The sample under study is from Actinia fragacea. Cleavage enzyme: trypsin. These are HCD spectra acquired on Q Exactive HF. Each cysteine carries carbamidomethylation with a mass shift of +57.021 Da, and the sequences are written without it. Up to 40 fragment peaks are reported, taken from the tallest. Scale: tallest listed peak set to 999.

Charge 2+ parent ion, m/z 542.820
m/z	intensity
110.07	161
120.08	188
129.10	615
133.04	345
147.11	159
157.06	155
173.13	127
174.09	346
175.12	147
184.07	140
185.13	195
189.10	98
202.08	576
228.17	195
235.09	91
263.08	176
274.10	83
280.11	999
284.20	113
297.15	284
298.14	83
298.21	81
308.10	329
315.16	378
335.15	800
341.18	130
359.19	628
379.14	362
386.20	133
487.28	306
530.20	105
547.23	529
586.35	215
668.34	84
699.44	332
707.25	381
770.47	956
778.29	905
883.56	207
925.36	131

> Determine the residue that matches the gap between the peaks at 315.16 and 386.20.
gap=71.04; residue=alanine (A); residue mass=71.04

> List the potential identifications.
NSIALVKPDK
Match probability: 0.99
Also possible: none found

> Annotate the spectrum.
* 770.47 = y7
* 359.19 = y3
* 129.10 = y1-H2O
* 202.08 = b2
* 315.16 = b3
* 174.09 = a2
* 699.44 = y6
* 487.28 = y4
* 297.15 = b3-H2O
* 586.35 = y5
* 883.56 = y8
* 147.11 = y1
* 184.07 = b2-H2O
* 386.20 = b4
* 341.18 = y3-H2O
* 284.20 = internal ALV
* 298.14 = b3-NH3
* 298.21 = internal IAL